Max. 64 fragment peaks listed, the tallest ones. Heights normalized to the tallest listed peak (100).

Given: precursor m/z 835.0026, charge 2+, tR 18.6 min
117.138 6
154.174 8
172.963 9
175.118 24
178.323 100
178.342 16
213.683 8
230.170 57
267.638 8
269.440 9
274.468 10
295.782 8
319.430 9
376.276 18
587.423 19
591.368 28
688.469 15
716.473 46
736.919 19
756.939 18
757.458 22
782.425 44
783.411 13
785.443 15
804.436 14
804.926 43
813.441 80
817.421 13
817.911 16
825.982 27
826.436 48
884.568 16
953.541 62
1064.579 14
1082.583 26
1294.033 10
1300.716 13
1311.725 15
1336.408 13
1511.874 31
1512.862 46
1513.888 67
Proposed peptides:
1. [+229.1629]-K[+229.1629]EPAGHSQK[+229.1629]: very high, 98%
Mods: a TMT 6/10/11-plex tag on the N-terminus, a TMT 6/10/11-plex tag on K1 and a TMT 6/10/11-plex tag on K9; Chemical formula: C65[13C]12H128N17[15N]3O20; Theoretical neutral mass: 1667.9927 Da; Mass error: -1.3 ppm; Share of listed intensity explained: 28%; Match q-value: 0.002; Protein's organism: Homo sapiens; Order taken from the database: P3-A4, G5-H6, S7-Q8
Annotation:
230.170  tag ion
376.276  y1
587.423  b1
591.368  y3
716.473  b2
785.443  y5
884.568  b4
953.541  y7
1064.579  y8-H2O
1082.583  y8

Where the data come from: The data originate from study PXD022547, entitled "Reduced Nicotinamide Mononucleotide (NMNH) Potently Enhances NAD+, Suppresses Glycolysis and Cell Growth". The sample is from Homo sapiens. The sample: material: cultured cells. Enzyme: trypsin. Instrument: Orbitrap Fusion Lumos, HCD.